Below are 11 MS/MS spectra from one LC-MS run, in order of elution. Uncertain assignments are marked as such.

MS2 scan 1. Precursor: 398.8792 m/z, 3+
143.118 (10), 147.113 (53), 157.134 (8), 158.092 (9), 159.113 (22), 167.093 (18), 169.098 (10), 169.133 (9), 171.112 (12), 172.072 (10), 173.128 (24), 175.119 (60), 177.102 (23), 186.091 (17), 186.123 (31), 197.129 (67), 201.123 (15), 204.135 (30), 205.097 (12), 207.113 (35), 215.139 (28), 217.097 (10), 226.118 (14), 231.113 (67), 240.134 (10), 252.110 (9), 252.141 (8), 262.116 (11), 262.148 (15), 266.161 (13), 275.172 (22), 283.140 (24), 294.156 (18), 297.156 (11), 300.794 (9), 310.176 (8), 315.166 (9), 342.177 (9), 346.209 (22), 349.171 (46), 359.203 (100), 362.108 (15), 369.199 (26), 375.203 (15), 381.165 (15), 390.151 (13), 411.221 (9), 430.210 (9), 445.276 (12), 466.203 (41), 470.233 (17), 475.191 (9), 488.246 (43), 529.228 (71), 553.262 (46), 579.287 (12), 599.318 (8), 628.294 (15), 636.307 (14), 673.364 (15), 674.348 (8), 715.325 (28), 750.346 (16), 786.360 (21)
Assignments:
y_1 147.11
y_2 204.14
y_3 275.17
y_4 346.21
y_5 445.28
b_2 294.16
b_4 466.20
b_5 579.29
b_6 636.31
b_7 750.35
y_2-H2O 186.12
y_7-NH3 599.32
a_1 167.09
a_2 266.16
Best hit: H[Carbamidomethyl]VGDLGNVAAGK [tentative]; or [Carbamidomethyl]-HVGDLGNVAAGK [speculative]
Positional isomers that this scan does not fully resolve.

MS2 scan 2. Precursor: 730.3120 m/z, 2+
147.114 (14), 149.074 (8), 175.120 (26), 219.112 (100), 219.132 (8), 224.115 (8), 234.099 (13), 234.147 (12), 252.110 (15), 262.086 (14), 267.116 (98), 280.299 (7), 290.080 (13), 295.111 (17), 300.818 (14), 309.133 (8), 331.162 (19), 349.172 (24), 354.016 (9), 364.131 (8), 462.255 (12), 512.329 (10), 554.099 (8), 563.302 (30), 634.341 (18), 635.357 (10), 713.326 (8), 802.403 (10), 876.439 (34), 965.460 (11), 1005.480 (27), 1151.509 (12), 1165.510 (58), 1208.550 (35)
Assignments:
y_1 147.11
y_2 234.15
y_3 349.17
y_4 462.26
y_5 563.30
y_6 634.34
y_8 876.44
y_9 1005.48
y_10 1165.51
b_2 295.11
y_3-H2O 331.16
a_2 267.12
int C[Carbamidomethyl]E-CO 262.09
int C[Carbamidomethyl]E 290.08
Best hit: YMC[Carbamidomethyl]ENQATIS[Formyl]SK [fair]; or YMC[Carbamidomethyl]ENQATISS[Formyl]K [speculative]
Positional isomers that this scan does not fully resolve.

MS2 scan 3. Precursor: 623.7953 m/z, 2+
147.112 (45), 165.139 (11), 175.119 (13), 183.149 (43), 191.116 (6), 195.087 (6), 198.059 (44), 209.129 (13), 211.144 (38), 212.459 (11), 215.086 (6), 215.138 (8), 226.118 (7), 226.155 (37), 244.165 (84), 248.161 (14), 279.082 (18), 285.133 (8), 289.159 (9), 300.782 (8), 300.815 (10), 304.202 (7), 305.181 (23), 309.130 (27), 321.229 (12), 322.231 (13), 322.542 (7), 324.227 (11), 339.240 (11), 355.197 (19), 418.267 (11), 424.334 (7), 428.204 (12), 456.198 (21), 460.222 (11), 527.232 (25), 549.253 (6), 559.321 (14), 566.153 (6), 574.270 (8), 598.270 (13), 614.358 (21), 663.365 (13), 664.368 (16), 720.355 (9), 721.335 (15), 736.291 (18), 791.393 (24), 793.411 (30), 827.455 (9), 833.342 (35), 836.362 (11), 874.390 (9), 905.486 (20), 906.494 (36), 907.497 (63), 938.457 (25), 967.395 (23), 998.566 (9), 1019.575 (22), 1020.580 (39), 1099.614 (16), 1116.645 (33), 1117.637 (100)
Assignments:
y_1 147.11
y_2 244.17
y_6 720.36
y_7 791.39
y_8 938.46
b_3 309.13
b_4 456.20
b_5 527.23
b_6 598.27
b_8 874.39
y_2-H2O 226.16
y_3-H2O 355.20
a_4 428.20
Best hit: GGH[Carbamidomethyl]FAAFEEPK [tentative]; or [Carbamidomethyl]-GGHFAAFEEPK [speculative]
Positional isomers that this scan does not fully resolve.

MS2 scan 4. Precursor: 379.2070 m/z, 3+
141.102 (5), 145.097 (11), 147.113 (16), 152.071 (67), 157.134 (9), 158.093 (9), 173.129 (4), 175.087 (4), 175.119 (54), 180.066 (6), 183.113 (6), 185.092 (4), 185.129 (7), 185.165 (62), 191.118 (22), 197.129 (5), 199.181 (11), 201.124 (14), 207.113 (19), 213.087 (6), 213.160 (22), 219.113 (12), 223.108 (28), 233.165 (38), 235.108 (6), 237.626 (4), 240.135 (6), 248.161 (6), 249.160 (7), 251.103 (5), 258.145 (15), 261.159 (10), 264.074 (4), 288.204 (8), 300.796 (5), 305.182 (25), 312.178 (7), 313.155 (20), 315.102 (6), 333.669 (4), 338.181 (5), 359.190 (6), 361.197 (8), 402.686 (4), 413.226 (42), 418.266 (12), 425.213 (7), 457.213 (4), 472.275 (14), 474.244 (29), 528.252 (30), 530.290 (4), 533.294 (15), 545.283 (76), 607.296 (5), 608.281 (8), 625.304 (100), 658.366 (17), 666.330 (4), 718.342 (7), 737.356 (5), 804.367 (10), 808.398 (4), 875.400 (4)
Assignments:
y_1 147.11
y_2 248.16
y_3 305.18
y_4 418.27
y_5 533.29
b_2 258.15
b_3 359.19
b_4 472.28
b_6 718.34
y_4-NH3++ 201.12
b_2-H2O 240.14
Best hit: KETLMDLGTK [good]

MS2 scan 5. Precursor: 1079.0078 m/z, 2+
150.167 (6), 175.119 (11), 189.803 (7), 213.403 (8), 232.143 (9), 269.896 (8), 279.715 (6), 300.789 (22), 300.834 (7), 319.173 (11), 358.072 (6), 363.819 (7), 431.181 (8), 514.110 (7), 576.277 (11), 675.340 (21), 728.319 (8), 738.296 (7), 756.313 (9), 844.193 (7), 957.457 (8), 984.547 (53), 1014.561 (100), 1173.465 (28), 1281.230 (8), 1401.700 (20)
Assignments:
y_1 175.12
y_3 319.17
y_5 576.28
y_6 675.34
y_9 984.55
y_13 1401.70
b_4 431.18
b_7 756.31
b_11 1173.47
b_7-H2O 738.30
a_7 728.32
Best hit: DSEVTSHSSQDPLVVQEGSR [good]

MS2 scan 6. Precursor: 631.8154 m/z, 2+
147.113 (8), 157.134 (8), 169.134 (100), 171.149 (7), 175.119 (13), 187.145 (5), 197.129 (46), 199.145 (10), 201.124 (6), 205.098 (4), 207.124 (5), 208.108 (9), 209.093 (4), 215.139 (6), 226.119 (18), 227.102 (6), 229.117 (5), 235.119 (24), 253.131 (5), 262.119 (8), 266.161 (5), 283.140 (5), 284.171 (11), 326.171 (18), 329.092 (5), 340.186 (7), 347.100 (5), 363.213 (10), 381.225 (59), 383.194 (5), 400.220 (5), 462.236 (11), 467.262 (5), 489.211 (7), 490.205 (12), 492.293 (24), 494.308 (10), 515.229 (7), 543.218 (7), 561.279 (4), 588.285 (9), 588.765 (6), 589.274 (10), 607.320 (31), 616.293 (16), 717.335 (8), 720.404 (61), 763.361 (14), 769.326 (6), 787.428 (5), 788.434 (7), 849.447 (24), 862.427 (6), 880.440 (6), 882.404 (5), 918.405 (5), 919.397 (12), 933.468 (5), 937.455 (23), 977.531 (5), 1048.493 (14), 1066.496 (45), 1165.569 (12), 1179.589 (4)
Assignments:
y_1 147.11
y_2 284.17
y_3 381.23
y_4 494.31
y_6 720.40
y_7 880.44
y_8 937.46
y_9 1066.50
y_10 1165.57
b_2 197.13
b_3 326.17
b_4 383.19
b_5 543.22
b_7 769.33
b_8 882.40
y_2-H2O 266.16
y_3-H2O 363.21
y_7-H2O 862.43
y_9-H2O 1048.49
a_2 169.13
a_5 515.23
int VE-CO 201.12
int PH-CO 207.12
int PE-H2O 209.09
int PE 227.10
int VE 229.12
int PH 235.12
int EGC[Carbamidomethyl]-H2O 329.09
int PEL 340.19
int EGC[Carbamidomethyl] 347.10
Best hit: PVEGC[Carbamidomethyl]PELPHK [firm]

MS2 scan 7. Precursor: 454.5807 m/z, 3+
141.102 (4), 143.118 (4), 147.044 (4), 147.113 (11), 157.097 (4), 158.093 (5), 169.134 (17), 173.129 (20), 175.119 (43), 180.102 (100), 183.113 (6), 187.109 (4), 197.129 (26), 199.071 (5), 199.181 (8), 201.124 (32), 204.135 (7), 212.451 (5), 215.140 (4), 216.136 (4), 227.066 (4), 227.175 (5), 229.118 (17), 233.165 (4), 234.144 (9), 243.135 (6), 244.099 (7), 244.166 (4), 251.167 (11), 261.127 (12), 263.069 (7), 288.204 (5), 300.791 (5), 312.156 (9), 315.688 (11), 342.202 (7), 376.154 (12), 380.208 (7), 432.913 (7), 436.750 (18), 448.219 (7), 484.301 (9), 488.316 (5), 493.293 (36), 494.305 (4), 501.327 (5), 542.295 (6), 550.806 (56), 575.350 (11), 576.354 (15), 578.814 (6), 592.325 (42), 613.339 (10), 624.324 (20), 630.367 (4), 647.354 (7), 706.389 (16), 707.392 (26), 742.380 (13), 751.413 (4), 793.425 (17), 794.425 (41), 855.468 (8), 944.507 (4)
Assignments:
y_1 175.12
y_4 501.33
y_4++ 251.17
y_5 630.37
y_5++ 315.69
y_6++ 380.21
y_7++ 436.75
y_8++ 493.29
y_9++ 550.81
y_10++ 624.32
b_2 261.13
b_3 376.15
y_1-NH3 158.09
y_4-NH3 484.30
y_5-NH3 613.34
y_6-NH3 742.38
y_7-NH3 855.47
y_9-NH3++ 542.30
y_10-CH4SO++ 592.33
b_2-CH4SO 197.13
b_3-CH4SO 312.16
precursor-CH4SO+++ 432.91
int DLL 342.20
Best hit: LM[Oxidation]DLLEEGLRR selected as M+1 [firm]

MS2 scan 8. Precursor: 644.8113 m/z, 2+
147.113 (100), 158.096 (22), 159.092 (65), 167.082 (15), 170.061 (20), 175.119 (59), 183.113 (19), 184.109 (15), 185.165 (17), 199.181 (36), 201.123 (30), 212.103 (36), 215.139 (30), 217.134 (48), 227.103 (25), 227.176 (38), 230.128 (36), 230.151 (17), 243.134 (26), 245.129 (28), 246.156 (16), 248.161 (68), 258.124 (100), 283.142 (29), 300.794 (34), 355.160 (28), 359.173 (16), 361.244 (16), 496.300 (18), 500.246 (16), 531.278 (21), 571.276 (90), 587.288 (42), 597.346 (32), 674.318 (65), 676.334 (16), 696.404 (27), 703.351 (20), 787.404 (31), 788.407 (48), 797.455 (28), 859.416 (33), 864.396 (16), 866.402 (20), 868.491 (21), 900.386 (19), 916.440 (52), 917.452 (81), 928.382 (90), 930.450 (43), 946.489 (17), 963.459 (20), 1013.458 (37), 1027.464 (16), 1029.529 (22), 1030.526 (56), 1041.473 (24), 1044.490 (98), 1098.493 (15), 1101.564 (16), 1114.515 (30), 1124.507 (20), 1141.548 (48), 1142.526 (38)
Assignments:
y_1 147.11
y_2 248.16
y_3 361.24
y_7 859.42
y_8 930.45
y_9 1044.49
y_10 1141.55
y_10++ 571.28
b_2 245.13
b_3 359.17
b_8 928.38
b_9 1041.47
b_10 1142.53
y_2-H2O 230.15
y_9-NH3 1027.46
b_10-H2O 1124.51
a_2 217.13
a_8 900.39
a_10 1114.52
int PNA 283.14
Best hit: FPNAEFAEITK with a sodium ion in place of a proton (+21.982 Da); the site is not settled [good]

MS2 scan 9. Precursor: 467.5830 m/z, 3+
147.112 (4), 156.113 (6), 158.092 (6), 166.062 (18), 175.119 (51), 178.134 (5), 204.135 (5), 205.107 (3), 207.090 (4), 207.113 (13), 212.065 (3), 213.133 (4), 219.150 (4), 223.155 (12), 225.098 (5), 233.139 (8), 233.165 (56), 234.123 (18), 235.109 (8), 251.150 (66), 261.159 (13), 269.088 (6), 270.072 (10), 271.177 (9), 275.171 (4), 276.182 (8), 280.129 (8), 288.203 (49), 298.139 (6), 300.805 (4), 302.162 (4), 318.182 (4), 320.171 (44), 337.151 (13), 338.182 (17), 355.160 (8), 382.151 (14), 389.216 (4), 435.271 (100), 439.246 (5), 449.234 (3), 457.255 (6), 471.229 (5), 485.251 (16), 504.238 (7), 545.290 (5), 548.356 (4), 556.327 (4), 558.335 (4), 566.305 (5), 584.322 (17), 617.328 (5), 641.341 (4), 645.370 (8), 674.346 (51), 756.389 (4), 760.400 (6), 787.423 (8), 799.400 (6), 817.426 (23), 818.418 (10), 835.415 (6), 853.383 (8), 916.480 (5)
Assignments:
y_1 175.12
y_2 288.20
y_3 435.27
y_4 548.36
y_5 645.37
y_6 760.40
y_7 817.43
y_8 916.48
b_2 251.15
b_3 338.18
b_4 485.25
b_5 584.32
b_6 641.34
b_8 853.38
y_1-NH3 158.09
y_2-NH3 271.18
y_7-H2O 799.40
b_2-H2O 233.14
b_3-H2O 320.17
b_4-H2O++ 234.12
b_5-H2O 566.31
a_2 223.16
a_4 457.26
a_5 556.33
int SF-CO 207.11
int HS 225.10
int IF-CO 233.17
int SF 235.11
int IF 261.16
int GDD[Dehydrated] 270.07
Best hit: LHSFVGDD[Dehydrated]IFLR [fair]; or LHSFVGD[Dehydrated]DIFLR [speculative]
Positional isomers that this scan does not fully resolve.

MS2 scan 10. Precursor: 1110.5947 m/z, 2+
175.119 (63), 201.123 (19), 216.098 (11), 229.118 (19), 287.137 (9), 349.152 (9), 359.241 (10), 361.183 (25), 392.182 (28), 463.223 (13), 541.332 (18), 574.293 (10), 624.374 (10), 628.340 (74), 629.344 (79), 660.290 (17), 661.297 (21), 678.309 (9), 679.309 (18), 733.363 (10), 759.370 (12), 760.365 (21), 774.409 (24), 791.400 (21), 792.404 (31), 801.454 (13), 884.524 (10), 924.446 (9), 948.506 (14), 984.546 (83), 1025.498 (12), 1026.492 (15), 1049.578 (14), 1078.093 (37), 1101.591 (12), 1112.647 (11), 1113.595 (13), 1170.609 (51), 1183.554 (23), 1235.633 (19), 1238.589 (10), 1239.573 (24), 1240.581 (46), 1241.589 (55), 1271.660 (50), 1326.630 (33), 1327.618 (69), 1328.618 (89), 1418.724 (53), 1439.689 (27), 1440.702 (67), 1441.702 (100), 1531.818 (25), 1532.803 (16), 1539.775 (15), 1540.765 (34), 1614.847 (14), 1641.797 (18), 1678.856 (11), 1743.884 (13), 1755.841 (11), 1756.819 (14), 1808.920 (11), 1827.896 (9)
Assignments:
y_1 175.12
y_3 359.24
y_7 774.41
y_9 984.55
y_10 1113.60
y_11 1170.61
y_12 1271.66
y_13 1418.72
y_14 1531.82
y_15 1678.86
b_5 541.33
b_7 801.45
b_9 1049.58
b_11 1235.63
b_14 1532.80
y_15-CH4SO 1614.85
y_16-CH4SO 1743.88
b_6-CH4SO 624.37
b_8-CH4SO 884.52
precursor-CH4SO++ 1078.09
precursor-NH3++ 1101.59
int SAQ 287.14
Best hit: KVALEM[Oxidation]LFTGEPISAQEALR selected as M+1 [firm]

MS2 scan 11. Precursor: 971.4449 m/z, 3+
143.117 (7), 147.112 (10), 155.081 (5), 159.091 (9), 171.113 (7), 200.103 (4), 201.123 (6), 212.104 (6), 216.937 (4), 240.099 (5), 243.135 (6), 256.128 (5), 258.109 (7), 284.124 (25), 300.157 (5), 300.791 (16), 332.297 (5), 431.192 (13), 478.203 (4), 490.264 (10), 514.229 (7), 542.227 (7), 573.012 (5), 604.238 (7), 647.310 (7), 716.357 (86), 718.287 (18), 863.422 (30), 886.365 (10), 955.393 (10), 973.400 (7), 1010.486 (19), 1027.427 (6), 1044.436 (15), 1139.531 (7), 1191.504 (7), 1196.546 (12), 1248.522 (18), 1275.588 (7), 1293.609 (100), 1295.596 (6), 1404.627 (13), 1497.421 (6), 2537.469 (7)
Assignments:
y_1 147.11
y_5 490.26
y_7 716.36
y_8 863.42
y_9 1010.49
y_10 1139.53
y_11 1196.55
y_12 1293.61
y_12++ 647.31
b_2 212.10
b_5 604.24
b_6 718.29
b_8 886.37
b_9 973.40
b_10 1044.44
b_11 1191.50
b_12 1248.52
y_12-H2O 1275.59
y_13-NH3 1404.63
b_9-H2O 955.39
b_10-NH3 1027.43
int GL-CO 143.12
int PG 155.08
int GL 171.11
int AQ 200.10
int EQ-H2O 240.10
int LE 243.14
int PAS 256.13
int EQ 258.11
int PGE 284.12
int GLE 300.16
int PGEF 431.19
Best hit: NPYNDNPASAFGLEQPGEFFPESGAQK selected as M+1 [firm]

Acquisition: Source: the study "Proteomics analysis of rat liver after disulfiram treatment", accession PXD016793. The sample comes from Rattus norvegicus. Experimental condition: strain: Sprague-Dawley; material: liver; treatment: none (standard diet alone); dose: 0 mg/kg body weight; medium: standard diet; time: 12 weeks. Digestion of the proteins employed trypsin. MS/MS on Q Exactive, fragmentation by HCD.